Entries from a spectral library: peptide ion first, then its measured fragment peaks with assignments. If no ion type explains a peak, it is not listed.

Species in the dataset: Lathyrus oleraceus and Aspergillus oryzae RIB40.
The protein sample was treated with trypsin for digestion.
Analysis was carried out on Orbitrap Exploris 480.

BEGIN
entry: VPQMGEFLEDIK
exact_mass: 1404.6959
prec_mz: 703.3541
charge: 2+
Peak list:
- mass=129.103;height=108 y1-H2O
- mass=130.086;height=66 y1-NH3
- mass=147.113;height=202 y1
- mass=169.134;height=179 a2
- mass=197.129;height=107 b2
- mass=198.124;height=119 int PQ-CO
- mass=226.118;height=403 int PQ
- mass=260.196;height=343 y2
- mass=307.177;height=44 b3-H2O
- mass=325.188;height=83 b3
- mass=357.160;height=103 int PQM
- mass=375.223;height=103 y3
- mass=456.232;height=52 b4
- mass=504.266;height=111 y4
- mass=596.292;height=115 y10-H2O++
- mass=645.310;height=174 y11-NH3++
- mass=653.821;height=999 y11++
- mass=764.422;height=122 y6
- mass=893.456;height=63 y7
- mass=950.480;height=358 y8
- mass=1081.519;height=538 y9
- mass=1146.527;height=93 b10
- mass=1192.564;height=166 y10-NH3
- mass=1209.584;height=201 y10
- mass=1306.626;height=70 y11
END
P(correct): 99%

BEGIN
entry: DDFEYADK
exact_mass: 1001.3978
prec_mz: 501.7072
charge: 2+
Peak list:
- mass=120.081;height=999 imm. F
- mass=129.103;height=210 y1-H2O
- mass=130.087;height=213 y1-NH3
- mass=136.076;height=801 imm. Y
- mass=147.113;height=341 y1
- mass=203.066;height=307 a2
- mass=207.113;height=341 int YA-CO
- mass=231.061;height=301 b2
- mass=235.109;height=155 int YA
- mass=249.124;height=98 int FE-CO
- mass=262.139;height=262 y2
- mass=263.101;height=63 int DF
- mass=277.119;height=199 int FE
- mass=333.178;height=279 y3
- mass=440.184;height=71 int FEY
- mass=496.238;height=550 y4
- mass=607.277;height=159 y5-H2O
- mass=625.281;height=348 y5
- mass=772.350;height=509 y6
END
P(correct): 99%